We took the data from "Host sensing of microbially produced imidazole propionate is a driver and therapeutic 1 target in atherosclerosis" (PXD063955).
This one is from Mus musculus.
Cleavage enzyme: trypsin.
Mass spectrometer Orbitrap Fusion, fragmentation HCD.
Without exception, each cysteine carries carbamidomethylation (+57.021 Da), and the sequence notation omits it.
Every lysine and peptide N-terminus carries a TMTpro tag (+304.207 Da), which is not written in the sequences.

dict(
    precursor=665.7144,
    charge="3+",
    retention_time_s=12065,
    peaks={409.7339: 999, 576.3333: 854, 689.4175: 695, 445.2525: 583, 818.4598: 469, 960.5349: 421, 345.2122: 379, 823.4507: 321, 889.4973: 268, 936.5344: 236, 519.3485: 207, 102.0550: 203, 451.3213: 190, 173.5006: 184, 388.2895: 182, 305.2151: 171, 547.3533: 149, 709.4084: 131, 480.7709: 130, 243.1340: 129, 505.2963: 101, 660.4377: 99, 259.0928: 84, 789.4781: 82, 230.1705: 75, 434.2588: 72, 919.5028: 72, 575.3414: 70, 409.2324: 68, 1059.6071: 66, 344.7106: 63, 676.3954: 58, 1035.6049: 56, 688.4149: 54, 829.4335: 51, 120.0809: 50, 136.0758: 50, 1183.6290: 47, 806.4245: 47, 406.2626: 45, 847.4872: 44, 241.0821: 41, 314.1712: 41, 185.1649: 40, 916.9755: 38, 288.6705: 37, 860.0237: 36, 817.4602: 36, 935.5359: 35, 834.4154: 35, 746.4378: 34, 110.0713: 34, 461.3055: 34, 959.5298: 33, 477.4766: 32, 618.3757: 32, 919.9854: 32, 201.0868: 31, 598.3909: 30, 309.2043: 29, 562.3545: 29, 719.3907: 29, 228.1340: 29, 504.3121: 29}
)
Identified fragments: immonium E = 102.06, EA internal = 201.09, LN internal = 228.13, LE internal = 243.13, y2-H2O = 259.09, cleaved tag = 305.22, ALE internal = 314.17, a1 = 406.26, b1 = 434.26, b2 = 505.30, NK internal = 547.35, KE internal = 562.35, b3 = 576.33, LNK internal = 660.44, NKE internal = 676.40, b4 = 689.42, y3 = 709.41, LNKE internal = 789.48, y4-NH3 = 806.42, b5 = 818.46, y4 = 823.45, b11^2 = 860.02, b6 = 889.50, y5-NH3 = 919.50, y5 = 936.53, b7 = 960.53, y6 = 1035.60, b8 = 1059.61
Candidate: EAALEAAVLNKEE
Match confidence: 99%
PTMs: only the fixed ones | Molecular formula: C75[13C]14H149N17[15N]4O29 | Theoretical neutral mass: 1994.1181 Da | Error: +1.6 ppm | Matched intensity: 55% | Species: Mus musculus